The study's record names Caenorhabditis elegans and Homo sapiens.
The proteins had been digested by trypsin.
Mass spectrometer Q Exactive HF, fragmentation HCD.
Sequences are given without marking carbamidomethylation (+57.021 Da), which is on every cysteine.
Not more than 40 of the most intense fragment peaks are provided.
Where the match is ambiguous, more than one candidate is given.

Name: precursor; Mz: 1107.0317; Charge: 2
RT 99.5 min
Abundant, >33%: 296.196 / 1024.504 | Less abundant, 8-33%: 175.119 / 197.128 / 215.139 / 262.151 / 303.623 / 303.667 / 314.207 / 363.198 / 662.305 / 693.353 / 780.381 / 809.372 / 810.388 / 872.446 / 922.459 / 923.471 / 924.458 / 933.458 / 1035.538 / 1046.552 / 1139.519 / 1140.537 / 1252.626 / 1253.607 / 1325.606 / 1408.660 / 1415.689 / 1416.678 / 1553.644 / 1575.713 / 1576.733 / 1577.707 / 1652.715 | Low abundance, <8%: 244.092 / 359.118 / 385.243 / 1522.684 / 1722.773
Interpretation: LTVIAENM[Oxidation]WDPFSTTQTSR
Confidence: confident
Could also be: -
Modifications: oxidation on M8
Elemental formula: C96H149N25O33S
Calculated mass: 2212.0470 Da
Precursor error: +0.8 ppm
Bond coverage: 10 of 18
Source protein: PAX3- and PAX7-binding protein 1 (PAXBP1, Q9Y5B6)
Species: Homo sapiens
Observed mass: 2212.049 Da
Order not shown by the fragments: L1-T2, I4-M8, P11-F12, T14-Q16
What each peak is:
y9	1024.504
b3-18	296.196
y1	175.119
y10	1139.519
y11	1325.606
b2-18	197.128
y7	780.381
b2	215.139
b3	314.207
y3	363.198
y6	693.353
y2	262.151
internal EN	244.092
y15-64	1722.773
y13-64	1522.684
internal TVIA	385.243